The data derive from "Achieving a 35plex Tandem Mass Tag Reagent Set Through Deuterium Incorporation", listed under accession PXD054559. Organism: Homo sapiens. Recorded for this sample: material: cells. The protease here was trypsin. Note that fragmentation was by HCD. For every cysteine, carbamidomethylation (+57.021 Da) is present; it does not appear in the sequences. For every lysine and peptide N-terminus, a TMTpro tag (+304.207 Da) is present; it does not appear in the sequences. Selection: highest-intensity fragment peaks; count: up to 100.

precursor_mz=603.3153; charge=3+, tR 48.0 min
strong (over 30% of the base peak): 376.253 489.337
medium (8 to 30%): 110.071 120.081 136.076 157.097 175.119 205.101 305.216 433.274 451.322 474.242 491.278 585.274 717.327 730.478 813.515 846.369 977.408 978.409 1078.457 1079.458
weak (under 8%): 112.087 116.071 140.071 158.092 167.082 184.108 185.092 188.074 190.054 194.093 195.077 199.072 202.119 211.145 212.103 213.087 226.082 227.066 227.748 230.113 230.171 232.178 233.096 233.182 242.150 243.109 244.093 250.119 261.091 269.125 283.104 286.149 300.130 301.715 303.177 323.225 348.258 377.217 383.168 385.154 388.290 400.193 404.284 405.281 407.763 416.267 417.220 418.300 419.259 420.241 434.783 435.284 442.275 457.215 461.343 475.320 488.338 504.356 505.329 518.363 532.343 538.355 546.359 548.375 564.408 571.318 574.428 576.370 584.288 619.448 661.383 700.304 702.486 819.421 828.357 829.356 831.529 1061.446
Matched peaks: 175.119 y1, 303.177 y2, 417.220 y3, 474.242 y4, 717.327 y6, 846.369 y7, 977.408 y8, 1078.457 y9, 376.253 b1, 489.337 b2, 730.478 b4, 831.529 b5, 158.092 y1-NH3, 286.149 y2-NH3, 400.193 y3-NH3, 457.215 y4-NH3, 585.274 y5-NH3, 700.304 y6-NH3, 828.357 y7-H2O, 813.515 b5-H2O, 348.258 a1, 461.343 a2, 574.428 a3, 702.486 a4, 202.119 int QT-CO, 205.101 int TM-CO, 212.103 int QT-H2O, 230.113 int QT, 233.096 int TM, 242.150 int LQ, 243.109 int NQ, 244.093 int DQ, 261.091 int ME, 300.130 int QGN, 112.087 imm R-NH3, 305.216 whole tag, 1079.458 y9 iso1
Call: ALLQTMEDQGNQR
P(correct): 0.99
Other candidates: none
Calculated monoisotopic mass: 1806.9219 Da
Share of listed intensity explained: 62%
Backbone bonds with an ion: 10 of 12
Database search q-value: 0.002
From protein: Importin-5 (IPO5, O00410)
Location: 445-457
Termini: one end was not made by the enzyme
Residues whose order the peaks leave open: L3-Q4, D8-Q9